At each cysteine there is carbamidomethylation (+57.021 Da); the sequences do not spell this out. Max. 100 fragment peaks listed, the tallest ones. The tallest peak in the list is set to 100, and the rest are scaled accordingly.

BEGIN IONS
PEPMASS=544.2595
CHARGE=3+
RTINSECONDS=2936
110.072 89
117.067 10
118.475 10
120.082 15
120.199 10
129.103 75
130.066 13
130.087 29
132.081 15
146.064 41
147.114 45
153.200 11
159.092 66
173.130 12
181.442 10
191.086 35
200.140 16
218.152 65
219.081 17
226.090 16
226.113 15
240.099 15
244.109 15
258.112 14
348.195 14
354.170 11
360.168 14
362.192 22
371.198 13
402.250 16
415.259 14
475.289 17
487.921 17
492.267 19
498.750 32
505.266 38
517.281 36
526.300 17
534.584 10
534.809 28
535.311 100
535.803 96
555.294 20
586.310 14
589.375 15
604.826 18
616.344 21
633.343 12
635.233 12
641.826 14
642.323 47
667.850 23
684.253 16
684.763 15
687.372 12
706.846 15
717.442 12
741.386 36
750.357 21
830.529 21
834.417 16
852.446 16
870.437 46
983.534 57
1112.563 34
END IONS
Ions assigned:
147.11 → y1
218.15 → y2
505.27 → y5
642.32 → y6
741.39 → y7
371.20 → y7^2
870.44 → y8
983.53 → y9
492.27 → y9^2
1112.56 → y10
706.85 → y13^2
750.36 → y14^2
219.08 → b2
129.10 → y1-H2O
130.09 → y1-NH3
200.14 → y2-H2O
362.19 → y7-H2O^2
191.09 → a2
244.11 → GW internal
110.07 → H immonium
159.09 → W immonium
Rank 1: MSGGWELEVHGTEAK
Confidence: 99%
Modifications: none
Elemental formula: C70H107N19O24S
Calculated monoisotopic mass: 1629.7457 Da
Mass error: +6.7 ppm
Share of listed intensity explained: 47%
Bond coverage: 10 of 14
Observed mass: 1629.757 Da
Order not shown by the fragments: G3-W5, G11-E13

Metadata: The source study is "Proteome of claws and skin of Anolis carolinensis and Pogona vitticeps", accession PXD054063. Organisms in this study: Anolis carolinensis and Pogona vitticeps. Sample details: material: back skin. The protease used was trypsin. Instrument: Orbitrap Exploris 480, HCD.